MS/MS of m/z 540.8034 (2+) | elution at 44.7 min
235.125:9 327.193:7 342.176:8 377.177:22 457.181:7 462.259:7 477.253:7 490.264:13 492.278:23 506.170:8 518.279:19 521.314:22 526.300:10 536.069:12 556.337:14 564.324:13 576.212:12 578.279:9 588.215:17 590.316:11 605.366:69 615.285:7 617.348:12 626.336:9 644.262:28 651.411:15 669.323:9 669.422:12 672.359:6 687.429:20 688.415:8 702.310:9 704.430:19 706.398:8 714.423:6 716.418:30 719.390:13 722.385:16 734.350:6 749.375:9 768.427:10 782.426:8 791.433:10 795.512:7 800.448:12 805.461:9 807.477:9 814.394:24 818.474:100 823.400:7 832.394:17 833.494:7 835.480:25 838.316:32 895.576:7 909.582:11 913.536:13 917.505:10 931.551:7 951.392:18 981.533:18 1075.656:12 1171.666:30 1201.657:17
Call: VYNVLKTLM
Conf.: 99%
Competing matches: -
Elemental formula: C50H85N11O13S
Monoisotopic mass: 1079.6049 Da
Precursor mass error: -11.7 ppm
Explained intensity: 30%
Source protein: Serine/threonine-protein phosphatase 2A 56 kDa regulatory subunit alpha isoform (PPP2R5A, Q15172)
Residues: 415-423
Taxon: Homo sapiens
Precursor neutral mass: 1079.592 Da
Peak identities: 377.177 is b3, 490.264 is int YNVL, 492.278 is y4, 605.366 is y5, 704.430 is y6, 800.448 is b7-H2O, 818.474 is b7, 913.536 is b8-H2O, 931.551 is b8, 981.533 is y8

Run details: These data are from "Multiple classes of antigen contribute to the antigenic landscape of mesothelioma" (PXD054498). The material is from Homo sapiens. Experimental condition: material: pleural effusion cells; clinical group: epithelioid malignant pleural mesothelioma; extract: HLA class I peptides (W6/32 immunoprecipitation). Digestion enzyme: none used. Recorded on Bruker Daltonics timsTOF series.